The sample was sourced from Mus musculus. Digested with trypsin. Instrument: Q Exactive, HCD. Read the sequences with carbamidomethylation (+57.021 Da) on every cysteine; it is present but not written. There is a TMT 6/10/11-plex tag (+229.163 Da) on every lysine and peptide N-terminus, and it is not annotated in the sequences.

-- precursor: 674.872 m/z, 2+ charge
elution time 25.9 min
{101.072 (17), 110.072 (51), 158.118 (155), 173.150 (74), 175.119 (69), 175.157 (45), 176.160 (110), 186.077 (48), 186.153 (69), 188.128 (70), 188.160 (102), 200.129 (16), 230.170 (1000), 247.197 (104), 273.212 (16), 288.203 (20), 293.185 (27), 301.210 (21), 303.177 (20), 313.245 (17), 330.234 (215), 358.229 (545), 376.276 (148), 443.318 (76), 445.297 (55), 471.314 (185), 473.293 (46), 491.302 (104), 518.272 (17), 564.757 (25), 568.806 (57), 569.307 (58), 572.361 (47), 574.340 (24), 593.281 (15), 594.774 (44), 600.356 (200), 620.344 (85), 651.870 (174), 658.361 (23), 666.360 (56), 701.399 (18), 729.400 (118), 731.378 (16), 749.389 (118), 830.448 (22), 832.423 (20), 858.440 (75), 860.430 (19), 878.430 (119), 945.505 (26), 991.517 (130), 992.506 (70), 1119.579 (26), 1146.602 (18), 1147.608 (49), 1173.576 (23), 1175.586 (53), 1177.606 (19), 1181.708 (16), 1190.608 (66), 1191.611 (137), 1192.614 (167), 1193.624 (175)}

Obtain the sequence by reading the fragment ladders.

In neutral form, the 2+ precursor at m/z 674.872 has a mass of 1347.729 Da.

y-ion ladder, read starting at the C-terminus, from H2O plus a proton (19.018):
y1 376.276: +357.258 = K(+229.16)
y2 491.302: +115.026 = tentatively D
y3 620.344: +129.042 = E
y4 749.389: +129.045 = E
y5 878.430: +129.041 = E
y6 991.517: +113.087 = L/I
The last y ion falls 357.22 short of MH+, which corresponds to Q with the terminal +229.16

Here is the b series, read from the N-terminus and starting from a proton (1.007):
b1 358.229: +357.222 = Q with the terminal +229.16
b2 471.314: +113.085 = L/I
b3 600.356: +129.042 = E
b4 729.400: +129.044 = E
b5 858.440: +129.040 = E
Last b ion to MH+ minus water: 472.29 = possibly D + K(+229.16)

So far the sequence reads QLEEE[115.026]K, with masses in place of the unread parts. L = Leu or Ile.

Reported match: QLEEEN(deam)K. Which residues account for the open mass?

115.026 = N(deam) (calculated 115.027)
Calculated mass 1347.729 Da; observed 1347.729 Da.

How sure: almost certain
Ion assignments:
ion	m/z
imm. Q	101.072
whole tag	230.170
a1	330.234
b1	358.229
y1	376.276
a2	443.318
b2	471.314
y2-H2O	473.293
y2	491.302
a3	572.361
b3	600.356
y3	620.344
parent-NH3++	666.360
a4	701.399
b4	729.400
y4-H2O	731.378
y4	749.389
a5	830.448
b5	858.440
y5	878.430
y6	991.517